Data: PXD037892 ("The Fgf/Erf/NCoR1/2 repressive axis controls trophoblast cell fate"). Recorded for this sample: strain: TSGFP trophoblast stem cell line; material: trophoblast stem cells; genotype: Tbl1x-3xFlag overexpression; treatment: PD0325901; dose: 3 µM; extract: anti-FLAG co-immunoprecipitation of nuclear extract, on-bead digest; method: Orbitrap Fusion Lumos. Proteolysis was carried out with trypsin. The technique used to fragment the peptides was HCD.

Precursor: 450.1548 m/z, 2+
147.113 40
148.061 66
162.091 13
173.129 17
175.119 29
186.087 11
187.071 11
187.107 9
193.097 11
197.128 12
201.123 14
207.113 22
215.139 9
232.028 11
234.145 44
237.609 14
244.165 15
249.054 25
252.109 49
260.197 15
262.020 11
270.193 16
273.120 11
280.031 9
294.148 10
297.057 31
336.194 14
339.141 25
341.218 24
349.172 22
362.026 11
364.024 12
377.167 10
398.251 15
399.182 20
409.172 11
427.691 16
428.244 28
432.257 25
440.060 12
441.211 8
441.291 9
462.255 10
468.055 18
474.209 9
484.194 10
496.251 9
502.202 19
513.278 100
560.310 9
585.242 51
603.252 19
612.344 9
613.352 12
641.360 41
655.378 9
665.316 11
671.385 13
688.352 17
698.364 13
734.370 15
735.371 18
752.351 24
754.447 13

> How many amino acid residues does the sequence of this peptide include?
7 residues long.

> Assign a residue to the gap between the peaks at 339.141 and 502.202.
Spacing 163.061 -> tyrosine (Y), residue mass 163.063.

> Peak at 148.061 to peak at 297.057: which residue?
Delta = 148.996; match: cysteine (C) with methylthio (MMTS) blocking (residue mass 148.997).

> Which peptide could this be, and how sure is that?
  HNSYTC(mmts)E (95%)

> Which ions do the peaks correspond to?
* 148.061 = y1
* 297.057 = y2
* 252.109 = b2
* 339.141 = b3
* 502.202 = b4
* 603.252 = b5
* 484.194 = b4-H2O
* 585.242 = b5-H2O
* 474.209 = a4

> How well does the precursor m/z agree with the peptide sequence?
Using the theoretical m/z of 450.1547, one obtains an error of +0.1 ppm.

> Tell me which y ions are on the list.
y1 and y2.

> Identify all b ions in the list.
b2, b3, b4 and b5.

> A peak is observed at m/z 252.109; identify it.
The peak at m/z 252.109 belongs to b2, i.e. the first 2 residues (HN), charge 1+.